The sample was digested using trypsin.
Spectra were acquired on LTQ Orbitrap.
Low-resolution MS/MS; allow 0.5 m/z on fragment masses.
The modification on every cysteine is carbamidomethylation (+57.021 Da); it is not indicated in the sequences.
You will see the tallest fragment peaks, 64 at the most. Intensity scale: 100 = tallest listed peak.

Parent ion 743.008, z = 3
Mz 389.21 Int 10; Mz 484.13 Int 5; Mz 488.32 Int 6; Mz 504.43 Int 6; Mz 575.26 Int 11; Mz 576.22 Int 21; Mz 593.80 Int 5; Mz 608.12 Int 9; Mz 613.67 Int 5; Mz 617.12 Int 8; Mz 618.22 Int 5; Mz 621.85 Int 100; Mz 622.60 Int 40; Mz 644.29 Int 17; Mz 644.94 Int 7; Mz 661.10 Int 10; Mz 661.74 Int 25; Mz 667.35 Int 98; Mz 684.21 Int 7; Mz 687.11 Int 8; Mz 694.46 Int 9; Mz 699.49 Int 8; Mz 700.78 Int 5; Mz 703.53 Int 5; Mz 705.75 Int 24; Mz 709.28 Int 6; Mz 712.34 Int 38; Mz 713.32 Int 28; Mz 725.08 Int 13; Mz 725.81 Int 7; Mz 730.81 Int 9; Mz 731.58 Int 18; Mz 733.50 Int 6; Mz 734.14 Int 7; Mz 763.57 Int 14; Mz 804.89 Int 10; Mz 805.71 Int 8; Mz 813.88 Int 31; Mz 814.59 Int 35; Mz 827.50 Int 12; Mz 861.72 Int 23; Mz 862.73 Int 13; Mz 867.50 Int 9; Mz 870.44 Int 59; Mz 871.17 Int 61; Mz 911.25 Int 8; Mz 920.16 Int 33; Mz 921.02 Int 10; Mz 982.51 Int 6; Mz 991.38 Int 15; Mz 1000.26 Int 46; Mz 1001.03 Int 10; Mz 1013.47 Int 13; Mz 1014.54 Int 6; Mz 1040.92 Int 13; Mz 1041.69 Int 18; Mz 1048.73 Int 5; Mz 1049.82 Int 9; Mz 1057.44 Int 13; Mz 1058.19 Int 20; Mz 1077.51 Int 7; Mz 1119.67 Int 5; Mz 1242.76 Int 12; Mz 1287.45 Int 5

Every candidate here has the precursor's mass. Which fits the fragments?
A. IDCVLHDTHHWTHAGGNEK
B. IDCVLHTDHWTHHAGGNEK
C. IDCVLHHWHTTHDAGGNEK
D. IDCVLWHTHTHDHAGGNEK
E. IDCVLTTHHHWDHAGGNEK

IDCVLTTHHHWDHAGGNEK, labeled E.

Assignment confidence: 99%
Annotated peaks: y_5 at 504.43, y_6 at 575.26, y_7 at 712.34, y_8 at 827.50, y_9 at 1013.47, y_10++ at 576.22, y_11 at 1287.45, y_11++ at 644.29, y_13++ at 763.57, y_14++ at 813.88, y_15++ at 870.44, y_16++ at 920.16, y_17++ at 1000.26, y_17+++ at 667.35, y_18++ at 1057.44, b_3 at 389.21, b_4 at 488.32, b_9 at 1077.51, b_11++ at 700.78, b_18++ at 1040.92, y_14-H2O++ at 804.89, b_6-H2O at 684.21, b_18+++ or y_7-H2O at 694.46, y_9 iso1 at 1014.54